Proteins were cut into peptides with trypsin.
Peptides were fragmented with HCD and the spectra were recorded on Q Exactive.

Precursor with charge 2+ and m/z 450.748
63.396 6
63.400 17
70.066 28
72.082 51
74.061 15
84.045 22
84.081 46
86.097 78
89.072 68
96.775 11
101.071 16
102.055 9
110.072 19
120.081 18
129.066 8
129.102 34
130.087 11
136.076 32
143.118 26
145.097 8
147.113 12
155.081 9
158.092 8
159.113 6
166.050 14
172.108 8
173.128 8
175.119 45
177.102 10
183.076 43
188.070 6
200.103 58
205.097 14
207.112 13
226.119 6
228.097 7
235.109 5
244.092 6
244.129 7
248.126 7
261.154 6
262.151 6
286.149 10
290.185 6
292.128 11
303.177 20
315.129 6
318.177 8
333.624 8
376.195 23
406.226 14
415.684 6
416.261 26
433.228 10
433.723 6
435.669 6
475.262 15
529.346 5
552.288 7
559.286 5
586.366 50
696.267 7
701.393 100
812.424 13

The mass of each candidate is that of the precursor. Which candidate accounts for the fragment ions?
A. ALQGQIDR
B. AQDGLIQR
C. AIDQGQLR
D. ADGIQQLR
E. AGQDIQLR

Answer: B

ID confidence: firm
Peak labels:
m/z 84.045: Imm-Q-NH3
m/z 86.097: Imm-L/I
m/z 101.071: Imm-Q
m/z 158.092: y(1)-NH3
m/z 172.108: a(2)
m/z 175.119: y(1)
m/z 183.076: b(2)-NH3
m/z 200.103: b(2)
m/z 244.092: internal QD
m/z 286.149: y(2)-NH3
m/z 303.177: y(2)
m/z 315.129: b(3)
m/z 406.226: y(7)-H2O++
m/z 416.261: y(3)
m/z 529.346: y(4)
m/z 586.366: y(5)
m/z 701.393: y(6)
m/z 812.424: y(7)-NH3